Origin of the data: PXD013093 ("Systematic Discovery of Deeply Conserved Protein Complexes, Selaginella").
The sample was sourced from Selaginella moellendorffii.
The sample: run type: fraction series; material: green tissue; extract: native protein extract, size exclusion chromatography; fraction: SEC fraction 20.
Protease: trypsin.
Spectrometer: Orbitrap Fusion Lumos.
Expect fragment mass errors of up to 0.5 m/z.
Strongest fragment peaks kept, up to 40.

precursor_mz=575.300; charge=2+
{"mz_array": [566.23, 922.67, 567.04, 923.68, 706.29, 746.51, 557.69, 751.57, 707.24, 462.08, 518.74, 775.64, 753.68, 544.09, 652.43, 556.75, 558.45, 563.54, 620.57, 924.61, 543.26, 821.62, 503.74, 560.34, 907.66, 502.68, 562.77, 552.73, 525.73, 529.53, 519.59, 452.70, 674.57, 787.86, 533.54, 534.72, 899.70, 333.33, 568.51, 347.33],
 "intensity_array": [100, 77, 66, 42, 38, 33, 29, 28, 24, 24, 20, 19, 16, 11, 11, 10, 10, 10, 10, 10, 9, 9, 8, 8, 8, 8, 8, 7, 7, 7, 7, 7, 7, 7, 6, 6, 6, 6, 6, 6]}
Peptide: LNM(+15.99)TNNVLSK
ID confidence: 99%
Formula: C47H84N14O17S
Theoretical neutral mass: 1148.5860 Da
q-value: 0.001
Observed mass: 1148.585 Da
Peak identities:
m/z 462.08: y8++
m/z 560.34: y5
m/z 566.23: p-H2O++
m/z 674.57: y6
m/z 775.64: y7
m/z 899.70: b8-NH3
m/z 922.67: y8
m/z 923.68: y8 isotope